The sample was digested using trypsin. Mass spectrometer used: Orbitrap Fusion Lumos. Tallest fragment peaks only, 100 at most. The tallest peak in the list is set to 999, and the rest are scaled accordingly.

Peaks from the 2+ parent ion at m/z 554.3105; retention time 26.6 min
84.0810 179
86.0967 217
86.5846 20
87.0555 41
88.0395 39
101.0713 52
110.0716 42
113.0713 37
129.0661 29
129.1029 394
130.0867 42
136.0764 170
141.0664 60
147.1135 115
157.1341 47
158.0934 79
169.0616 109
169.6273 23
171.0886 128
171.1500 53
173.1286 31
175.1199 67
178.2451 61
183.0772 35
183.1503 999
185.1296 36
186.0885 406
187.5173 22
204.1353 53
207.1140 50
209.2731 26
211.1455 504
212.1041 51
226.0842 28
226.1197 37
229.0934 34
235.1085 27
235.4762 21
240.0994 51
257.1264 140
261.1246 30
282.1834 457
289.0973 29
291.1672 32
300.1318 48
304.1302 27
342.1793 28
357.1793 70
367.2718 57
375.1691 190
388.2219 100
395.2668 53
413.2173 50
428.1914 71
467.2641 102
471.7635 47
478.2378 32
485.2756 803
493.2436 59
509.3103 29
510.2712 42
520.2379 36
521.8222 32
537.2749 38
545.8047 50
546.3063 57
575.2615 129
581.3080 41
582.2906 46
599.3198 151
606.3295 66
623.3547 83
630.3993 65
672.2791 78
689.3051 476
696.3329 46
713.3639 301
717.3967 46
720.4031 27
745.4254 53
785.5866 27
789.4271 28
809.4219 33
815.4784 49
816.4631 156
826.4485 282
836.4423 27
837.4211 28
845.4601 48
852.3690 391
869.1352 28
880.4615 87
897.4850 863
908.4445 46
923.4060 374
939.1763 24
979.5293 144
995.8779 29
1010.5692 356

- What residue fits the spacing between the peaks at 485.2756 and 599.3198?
  Delta = 114.0442; match: asparagine (N) (residue mass 114.0429).

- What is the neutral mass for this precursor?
  Subtract 1.00728 from the m/z and multiply the result by 2: 1106.606 Da.

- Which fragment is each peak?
  y1 at 147.1135; y2 at 204.1353; y3 at 291.1672; y4 at 388.2219; y5 at 485.2756; y6 at 599.3198; y7 at 713.3639; y8 at 826.4485; y9 at 897.4850; y10 at 1010.5692; b2 at 211.1455; b3 at 282.1834; b4 at 395.2668; b5 at 509.3103; b6 at 623.3547; b7 at 720.4031; y1-H2O at 129.1029; y1-NH3 at 130.0867; y5-H2O at 467.2641; y6-H2O at 581.3080; y6-NH3 at 582.2906; y7-NH3 at 696.3329; y8-NH3 at 809.4219; y9-NH3 at 880.4615; b6-NH3 at 606.3295; a2 at 183.1503; a4 at 367.2718; prec-NH3++ at 545.8047; LA-CO internal at 157.1341; LA internal at 185.1296; NP internal at 212.1041; NN internal at 229.0934; INN internal at 342.1793; AINN internal at 413.2173; K-NH3 immonium at 84.0810; L/I immonium at 86.0967; N immonium at 87.0555; prec-NH3++ isotope at 546.3063

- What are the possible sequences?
  PLAINNPPSGK
Estimated confidence: very strong

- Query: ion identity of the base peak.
  mz=183.1503; ion=a2; description=the first 2 residues (PL), charge 1+, minus CO

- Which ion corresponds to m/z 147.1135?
  At m/z 147.1135 the ion is y1, which denotes the last residue (K), charge 1+.